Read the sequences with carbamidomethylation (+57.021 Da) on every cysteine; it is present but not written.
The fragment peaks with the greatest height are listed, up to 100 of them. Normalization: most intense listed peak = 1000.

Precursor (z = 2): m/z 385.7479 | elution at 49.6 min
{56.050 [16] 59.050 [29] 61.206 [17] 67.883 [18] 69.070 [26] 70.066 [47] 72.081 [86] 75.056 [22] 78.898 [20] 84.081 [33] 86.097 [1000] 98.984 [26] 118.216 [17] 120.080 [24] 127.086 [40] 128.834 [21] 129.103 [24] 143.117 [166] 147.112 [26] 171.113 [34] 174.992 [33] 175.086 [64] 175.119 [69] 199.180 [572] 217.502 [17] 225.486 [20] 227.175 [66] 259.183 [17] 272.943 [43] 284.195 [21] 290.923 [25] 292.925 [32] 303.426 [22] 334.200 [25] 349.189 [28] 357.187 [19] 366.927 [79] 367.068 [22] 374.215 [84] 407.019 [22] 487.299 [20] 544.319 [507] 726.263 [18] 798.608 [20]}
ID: LIGIAQR
ID confidence: high
Other contenders: none close
Share of listed intensity explained: 72%
Bonds covered: 4 of 6
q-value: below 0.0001
Species: Bacillus atrophaeus
Residues whose order the peaks leave open: A5-Q6
Assigned peaks:
  86.10 imm(L/I)
  143.12 int. IG-CO
  171.11 int. IG
  175.12 y1
  199.18 a2
  227.18 b2
  284.20 b3
  357.19 y3-NH3
  374.22 y3
  487.30 y4
  544.32 y5

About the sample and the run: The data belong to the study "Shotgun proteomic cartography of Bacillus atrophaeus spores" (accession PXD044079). The sample comes from Bacillus atrophaeus ATCC 9372. Sample details: strain: ATCC 9372; material: spores; extract: SDS-PAGE single band, trypsin digest. The enzyme used for digestion was trypsin. Run on Q Exactive HF.